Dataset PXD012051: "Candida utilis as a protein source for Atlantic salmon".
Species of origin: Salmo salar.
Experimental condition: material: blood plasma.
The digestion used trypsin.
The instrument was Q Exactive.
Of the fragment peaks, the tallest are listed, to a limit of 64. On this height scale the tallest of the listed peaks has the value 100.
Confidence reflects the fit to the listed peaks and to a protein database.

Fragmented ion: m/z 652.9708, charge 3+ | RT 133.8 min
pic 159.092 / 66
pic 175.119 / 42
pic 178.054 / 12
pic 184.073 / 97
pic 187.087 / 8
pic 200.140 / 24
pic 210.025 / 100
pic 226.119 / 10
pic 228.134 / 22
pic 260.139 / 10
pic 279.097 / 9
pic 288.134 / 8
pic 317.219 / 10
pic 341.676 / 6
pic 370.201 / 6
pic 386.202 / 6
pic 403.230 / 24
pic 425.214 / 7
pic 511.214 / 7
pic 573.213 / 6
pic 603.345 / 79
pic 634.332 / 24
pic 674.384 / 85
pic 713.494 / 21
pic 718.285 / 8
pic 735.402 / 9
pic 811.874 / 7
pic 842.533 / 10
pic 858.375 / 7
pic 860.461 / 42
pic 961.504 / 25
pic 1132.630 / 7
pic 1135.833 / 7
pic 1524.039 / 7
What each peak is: 159.092 is immonium W, 175.119 is y1, 260.139 is TW-CO internal, 288.134 is TW internal, 386.202 is y3-NH3, 403.230 is y3, 603.345 is y5, 674.384 is y6, 718.285 is b8, 860.461 is y7, 961.504 is y8
Assignment: ASGC(cam)AGDVMFTWASLLDR
Posterior probability: 90%
Other contenders: -
Modifications: carbamidomethylation on C4; Formula: C84H129N23O27S2; Backbone bonds with an ion: 7 of 17; Protein: Vascular cell adhesion protein 1 isoform X1 (LOC106598299, A0A1S3QXK6); Position in protein: 73-90; Residues whose order the peaks leave open: A1-V8, M9-F10, S14-L15, L16-D17